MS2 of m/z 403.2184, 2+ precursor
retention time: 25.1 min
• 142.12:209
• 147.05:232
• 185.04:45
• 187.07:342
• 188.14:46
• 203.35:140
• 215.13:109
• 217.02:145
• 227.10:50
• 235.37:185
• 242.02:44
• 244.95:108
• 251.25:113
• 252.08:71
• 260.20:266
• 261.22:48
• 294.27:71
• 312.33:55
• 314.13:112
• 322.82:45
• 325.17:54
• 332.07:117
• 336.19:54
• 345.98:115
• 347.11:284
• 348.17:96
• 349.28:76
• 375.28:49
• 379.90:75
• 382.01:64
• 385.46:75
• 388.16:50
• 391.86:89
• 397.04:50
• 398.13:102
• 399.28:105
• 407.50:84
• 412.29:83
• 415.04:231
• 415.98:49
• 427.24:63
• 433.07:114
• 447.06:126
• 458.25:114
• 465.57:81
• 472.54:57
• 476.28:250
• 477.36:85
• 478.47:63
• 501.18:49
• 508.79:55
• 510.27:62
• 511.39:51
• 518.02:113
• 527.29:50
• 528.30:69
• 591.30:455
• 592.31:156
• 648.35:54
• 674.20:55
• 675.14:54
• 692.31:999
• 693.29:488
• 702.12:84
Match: ITDESLK (prob. 99%)
Modifications: none; Chemical formula: C34H60N8O14; Precursor mass error: -0.8 ppm; Explained intensity: 48%; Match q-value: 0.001; Source protein: 2-hydroxyglutaryl-CoA dehydratase D-component (hgdB, D6GTN6); Species: Filifactor alocis; Precursor neutral mass: 804.422 Da; Stretches of unproven order: E4-S5
Marked peaks: 147.05 = y_1, 187.07 = a_2, 215.13 = b_2, 260.20 = y_2, 347.11 = y_3 or y_6^2+, 458.25 = y_4-18, 476.28 = y_4, 477.36 = y_4 M+1, 528.30 = b_5-18, 591.30 = y_5, 592.31 = y_5 M+1, 692.31 = y_6, 693.29 = y_6 M+1

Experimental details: Derived from Filifactor alocis. Experimental condition: material: cells; medium: fastidious anaerobe agar; time: 3 days; extract: tryptic digest (PreOmics iST). Enzyme used for proteolysis: trypsin. Fragmentation by HCD; spectra measured on Orbitrap Fusion. The fragment scans are low resolution (about ±0.5 m/z).